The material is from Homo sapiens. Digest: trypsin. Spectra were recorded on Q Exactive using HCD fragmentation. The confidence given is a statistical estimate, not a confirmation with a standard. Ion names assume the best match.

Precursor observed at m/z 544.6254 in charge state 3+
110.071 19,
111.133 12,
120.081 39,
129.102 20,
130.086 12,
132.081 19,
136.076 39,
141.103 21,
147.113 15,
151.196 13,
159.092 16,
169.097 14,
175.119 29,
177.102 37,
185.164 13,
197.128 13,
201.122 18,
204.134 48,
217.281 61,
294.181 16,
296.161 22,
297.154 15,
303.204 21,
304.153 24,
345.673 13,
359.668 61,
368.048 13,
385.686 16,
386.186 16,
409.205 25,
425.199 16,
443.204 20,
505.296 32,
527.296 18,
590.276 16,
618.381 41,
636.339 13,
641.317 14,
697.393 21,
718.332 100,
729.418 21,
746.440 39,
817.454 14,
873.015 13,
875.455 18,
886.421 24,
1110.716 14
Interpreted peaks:
  147.11 y1+
  204.13 y2+
  303.20 y3+
  505.30 y5+
  618.38 y6+
  746.44 y7+
  443.20 b4+
  590.28 b5+
  718.33 b6+
  359.67 b6++
  886.42 b8+
  129.10 y1-H2O+
  130.09 y1-NH3+
  729.42 y7-NH3+
  425.20 b4-H2O+
  177.10 a2+
  141.10 internal PA-CO
  169.10 internal PA
  201.12 internal TV
  297.15 internal QPA
  386.19 internal FTH
  110.07 H immonium
  120.08 F immonium
First choice: GFTHFQPAQLTTVGK
Probability: 0.99
Other contenders: -
Modifications: none | Theoretical neutral mass: 1630.8467 Da | Error: +4.7 ppm | Matched intensity: 59% | From protein: Adenylosuccinate lyase (ADSL, P30566) | Location: 156-170 | Species: Homo sapiens | Cleavage: one end was not made by the enzyme